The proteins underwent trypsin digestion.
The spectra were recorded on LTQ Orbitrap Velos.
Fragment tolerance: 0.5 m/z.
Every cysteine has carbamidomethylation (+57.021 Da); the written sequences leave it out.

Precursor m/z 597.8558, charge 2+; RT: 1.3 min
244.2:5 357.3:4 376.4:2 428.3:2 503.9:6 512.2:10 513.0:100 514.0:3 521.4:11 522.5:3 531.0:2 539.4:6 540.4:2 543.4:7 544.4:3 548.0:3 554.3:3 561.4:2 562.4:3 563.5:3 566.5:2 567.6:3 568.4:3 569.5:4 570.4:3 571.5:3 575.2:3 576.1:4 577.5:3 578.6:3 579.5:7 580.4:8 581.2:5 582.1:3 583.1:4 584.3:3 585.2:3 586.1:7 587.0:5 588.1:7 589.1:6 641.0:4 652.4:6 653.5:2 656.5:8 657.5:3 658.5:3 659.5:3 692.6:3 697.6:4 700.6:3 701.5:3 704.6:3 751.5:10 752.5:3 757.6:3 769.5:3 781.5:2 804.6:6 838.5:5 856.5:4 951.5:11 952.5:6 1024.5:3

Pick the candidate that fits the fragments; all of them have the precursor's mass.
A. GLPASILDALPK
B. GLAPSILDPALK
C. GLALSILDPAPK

Answer A: GLPASILDALPK. Matched b and y ions by option: 14 for A, 10 for B and 5 for C.

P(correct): 99%
Marked peaks: 244.2 y2 | 357.3 y3 | 428.3 y4 | 513.0 y10^2 | 521.4 b6-H2O | 522.5 b6-H2O isotope | 539.4 b6 | 540.4 b6 isotope | 543.4 y5 | 544.4 y5 isotope | 652.4 b7 | 653.5 b7 isotope | 656.5 y6 | 657.5 y6 isotope | 751.5 y7-H2O | 769.5 y7 | 838.5 b9 | 856.5 y8 | 951.5 b10 | 952.5 b10 isotope